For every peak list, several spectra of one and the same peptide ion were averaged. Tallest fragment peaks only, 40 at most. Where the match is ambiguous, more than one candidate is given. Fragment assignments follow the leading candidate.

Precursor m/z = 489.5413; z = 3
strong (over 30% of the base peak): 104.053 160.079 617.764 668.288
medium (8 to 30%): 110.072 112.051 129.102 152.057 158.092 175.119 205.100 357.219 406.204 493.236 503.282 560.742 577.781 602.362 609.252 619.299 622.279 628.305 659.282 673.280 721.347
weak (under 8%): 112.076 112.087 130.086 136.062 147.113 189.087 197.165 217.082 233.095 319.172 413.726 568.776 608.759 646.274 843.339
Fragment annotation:
| m/z | ion |
|---|---|
| 175.119 | y1 +R |
| 319.172 | y3 +SG |
| 406.204 | y4 +S |
| 493.236 | y5 +S |
| 622.279 | y6 +E |
| 721.347 | y7 +V |
| 560.742 | y9++ +Y(+79.97)R |
| 617.764 | y10++ +N |
| 668.288 | y11++ +T |
| 233.095 | b2 +MT |
| 158.092 | y1-NH3 |
| 608.759 | y10-H2O++ |
| 659.282 | y11-H2O++ |
| 205.100 | a2 |
| 189.087 | int(ES-CO) |
| 217.082 | int(ES) |
| 104.053 | Imm-M |
| 112.087 | Imm-R-NH3 |
Candidates:
* MTNY(+79.97)RVESSSGR: very strong
Modified residues: phosphorylation on Y4 | Molecular formula: C55H92N19O24PS | Theoretical neutral mass: 1465.6021 Da | Share of listed intensity explained: 61% | Protein: Divalent metal cation transporter MntH (mntH, P0A769) | Protein's organism: Escherichia coli

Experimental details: Species of origin: Escherichia coli. The spectra were recorded with HCD fragmentation.